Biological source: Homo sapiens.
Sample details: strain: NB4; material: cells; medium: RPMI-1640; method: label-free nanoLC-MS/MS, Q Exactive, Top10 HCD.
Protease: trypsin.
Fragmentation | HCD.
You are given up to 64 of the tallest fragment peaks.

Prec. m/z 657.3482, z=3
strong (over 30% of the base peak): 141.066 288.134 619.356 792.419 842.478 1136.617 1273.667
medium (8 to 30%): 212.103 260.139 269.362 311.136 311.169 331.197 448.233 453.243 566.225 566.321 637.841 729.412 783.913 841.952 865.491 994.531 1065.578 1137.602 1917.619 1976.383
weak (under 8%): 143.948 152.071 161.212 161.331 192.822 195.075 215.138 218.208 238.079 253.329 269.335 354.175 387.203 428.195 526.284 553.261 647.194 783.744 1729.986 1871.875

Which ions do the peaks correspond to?
  619.356 y5
  865.491 y7
  994.531 y8
  1065.578 y9
  1136.617 y10
  1273.667 y11
  792.419 y14++
  841.952 y15++
  141.066 b1
  288.134 b2
  387.203 b3
  783.913 y14-NH3++
  260.139 a2
  212.103 internal PN
  311.169 internal VPN
  448.233 internal PNVH

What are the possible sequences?
(carb)-PFVPNVHAAEFVPSFLR, probability 99%

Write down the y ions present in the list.
y5, y7, y8, y9, y10, y11, y14 and y15.

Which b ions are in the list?
b1, b2 and b3.

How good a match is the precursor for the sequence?
The calculated m/z equals 657.3476; accordingly, the error equals +0.9 ppm.